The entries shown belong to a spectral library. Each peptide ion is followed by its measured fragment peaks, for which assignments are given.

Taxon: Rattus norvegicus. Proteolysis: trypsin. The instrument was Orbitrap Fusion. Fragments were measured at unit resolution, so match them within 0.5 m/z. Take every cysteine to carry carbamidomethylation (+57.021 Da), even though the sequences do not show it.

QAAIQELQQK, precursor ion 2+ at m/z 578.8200
129.10	94	y1-H2O
130.12	48	?
136.04	33	?
147.15	31	y1
154.18	16	?
155.00	26	?
157.06	33	?
167.33	12	?
169.21	16	?
171.99	25	?
175.03	13	?
182.16	14	b2-H2O
183.12	28	b2-NH3
185.17	39	?
195.14	12	?
200.17	17	b2
210.07	12	?
213.08	42	?
223.16	12	?
226.11	34	?
227.15	13	?
230.08	15	?
233.16	12	?
235.10	17	?
240.28	15	?
242.16	14	?
244.14	22	?
252.07	17	?
253.05	19	b3-H2O
254.02	12	?
257.14	25	y2-H2O
258.09	54	?
271.23	21	b3
275.13	23	y2
286.11	13	?
304.08	15	?
313.27	17	?
314.17	20	?
332.23	26	?
339.08	20	?
350.14	100	?
366.16	17	b4-H2O
368.18	15	?
370.22	17	?
371.24	28	?
378.19	14	?
385.16	34	y3-H2O
386.28	38	?
397.22	14	?
403.31	19	y3
412.07	13	?
454.30	14	?
499.08	25	?
514.34	12	?
516.38	31	y4
527.30	18	?
576.78	14	?
623.30	18	b6-H2O
624.24	17	?
627.25	16	?
645.36	12	y5
737.33	12	b7-NH3
756.45	26	?
773.43	19	y6
Chance of being right: 99%

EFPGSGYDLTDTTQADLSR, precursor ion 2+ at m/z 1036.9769
120.19	24	Imm-F
127.07	22	?
129.16	24	?
130.15	22	?
138.11	15	?
155.03	32	?
159.09	35	?
175.11	23	y1
182.12	15	?
183.09	32	?
200.10	38	?
213.99	23	?
228.16	15	?
231.12	14	?
242.02	38	?
245.13	34	y2-NH3
249.05	34	a2
262.08	16	y2
277.03	19	b2
281.09	17	?
297.12	16	?
299.08	21	?
319.19	18	?
337.14	20	?
375.25	59	y3
434.17	55	?
435.13	17	?
462.27	30	?
463.17	21	?
473.39	16	?
490.19	18	y4 or a5
529.32	17	?
531.15	15	?
559.41	17	?
577.22	46	?
662.36	14	?
739.53	15	?
824.40	15	?
845.38	14	?
867.62	23	?
873.69	15	?
886.76	14	?
889.89	21	?
891.41	60	y8
899.27	41	y17 2+
906.34	16	?
918.71	22	?
940.76	14	?
988.64	18	?
1006.56	56	y9
1007.43	20	y9 M+1
1076.93	19	?
1081.34	17	?
1089.47	15	?
1104.41	15	?
1107.68	100	y10
1108.58	16	y10 M+1
1117.56	14	?
1139.44	14	?
1200.73	14	?
1220.67	61	y11
1335.67	69	y12
1336.62	24	y12 M+1
1339.09	17	?
Chance of being right: 99%

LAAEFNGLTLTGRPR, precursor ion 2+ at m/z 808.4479
129.14	22	?
130.10	25	?
136.15	25	?
140.98	14	?
143.00	19	?
147.04	21	?
157.12	48	a2
159.09	17	?
175.16	31	y1
185.10	100	b2
201.04	35	?
212.11	19	?
226.19	14	?
249.05	22	?
256.10	57	b3
262.06	15	?
272.19	86	y2
277.08	15	?
298.17	14	?
300.22	26	?
315.14	14	?
340.23	13	?
341.19	14	?
347.18	16	?
357.26	18	a4
385.23	24	b4
387.28	13	?
411.20	19	?
485.88	16	y9 2+
487.02	19	?
500.22	13	?
533.18	14	?
543.24	20	?
545.20	15	?
569.30	29	y5-NH3
586.26	14	y5
616.57	49	y11 2+
617.39	16	?
657.36	17	?
680.99	14	y12 2+
682.43	22	y6-NH3
713.32	13	?
716.65	25	y13 2+
752.00	13	y14 2+
783.48	27	y7-NH3
790.73	17	?
799.83	34	p-H2O 2+
800.53	45	y7
801.24	18	?
826.29	15	?
897.49	19	?
898.58	14	?
953.56	39	y9-NH3
954.54	19	y9-NH3 M+1
970.62	15	y9
1026.54	18	?
1027.58	15	?
1067.61	42	y10-NH3
1068.56	25	y10-NH3 M+1
1084.66	27	y10
1154.56	16	?
1214.69	21	y11-NH3
1215.59	30	?
1344.79	16	b13
Chance of being right: 99%

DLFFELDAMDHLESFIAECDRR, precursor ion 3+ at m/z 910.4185
120.21	34	Imm-F
121.10	13	?
129.05	10	?
175.21	41	y1
201.14	94	a2
202.07	19	?
229.09	73	b2
230.07	13	?
231.10	9	?
249.11	27	?
251.18	18	?
267.19	36	?
277.17	21	?
278.14	9	?
295.14	25	?
304.11	9	?
313.23	12	y2-H2O
325.18	9	?
331.19	42	y2
332.14	9	?
343.23	9	?
345.10	9	?
364.25	8	?
376.14	33	b3
424.03	8	?
430.12	9	?
438.01	9	?
505.19	12	b4-H2O
523.67	14	?
525.12	8	?
571.79	10	?
596.23	9	?
606.20	13	y4
641.81	11	y10 2+
665.34	13	?
698.38	14	y11 2+
711.26	8	?
758.20	20	?
767.07	100	y12 2+
767.74	9	?
768.40	11	?
817.53	9	?
824.65	13	y13 2+
874.41	10	?
875.40	20	?
890.22	15	y14 2+
903.35	12	?
916.66	18	?
925.68	61	y15 2+
927.37	22	?
974.67	17	?
983.09	27	y16 2+
983.93	10	?
1030.84	11	?
1039.85	34	y17 2+
1040.51	24	?
1095.02	23	?
1103.84	11	y18 2+
1104.66	28	?
1136.42	15	y9-NH3
1160.56	9	?
1168.83	9	?
1177.35	22	?
1178.15	28	?
Chance of being right: 99%